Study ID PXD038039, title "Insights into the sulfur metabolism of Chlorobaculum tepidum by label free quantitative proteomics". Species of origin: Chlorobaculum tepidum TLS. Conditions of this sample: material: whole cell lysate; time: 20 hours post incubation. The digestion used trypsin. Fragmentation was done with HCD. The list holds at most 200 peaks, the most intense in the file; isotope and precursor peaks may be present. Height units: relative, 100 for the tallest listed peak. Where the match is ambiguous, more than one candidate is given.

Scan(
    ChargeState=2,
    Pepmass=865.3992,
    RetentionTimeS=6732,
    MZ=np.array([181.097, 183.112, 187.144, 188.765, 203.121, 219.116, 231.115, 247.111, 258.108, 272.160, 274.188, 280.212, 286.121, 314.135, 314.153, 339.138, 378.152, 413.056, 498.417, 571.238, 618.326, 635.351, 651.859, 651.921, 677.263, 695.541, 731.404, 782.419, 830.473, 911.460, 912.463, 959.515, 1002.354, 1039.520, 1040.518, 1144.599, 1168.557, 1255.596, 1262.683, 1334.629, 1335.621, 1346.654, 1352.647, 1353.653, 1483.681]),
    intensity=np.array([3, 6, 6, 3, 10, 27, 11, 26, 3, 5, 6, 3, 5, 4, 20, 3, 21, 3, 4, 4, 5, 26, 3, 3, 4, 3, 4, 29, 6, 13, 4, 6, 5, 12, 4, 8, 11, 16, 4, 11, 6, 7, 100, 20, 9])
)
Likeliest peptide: M(ox)VMPSEQEFPYTVR - strong
Modifications: oxidation on M1 | Explained intensity: 82% | From protein: Polyribonucleotide nucleotidyltransferase (pnp, Q8KBY3) | Species: Chlorobaculum tepidum | Neutral mass: 1728.784 Da | Residues whose order the peaks leave open: M1-V2, P10-T12, V13-R14
Matched peaks: b2-64 (183.112), int VM-28 (203.121), a2 (219.116), int VM (231.115), b2 (247.111), int EQ (258.108), y2 (274.188), int PSE (314.135), b3-64 (314.153), b3 (378.152), int PSEQE (571.238), y5-17 (618.326), y5 (635.351), y6 (782.419), y7 (911.460), y7 13C (912.463), y8 (1039.520), y8 13C (1040.518), y9 (1168.557), y10 (1255.596), y11-18 (1334.629), y11-18 13C (1335.621), y11 (1352.647), y11 13C (1353.653), y12 (1483.681)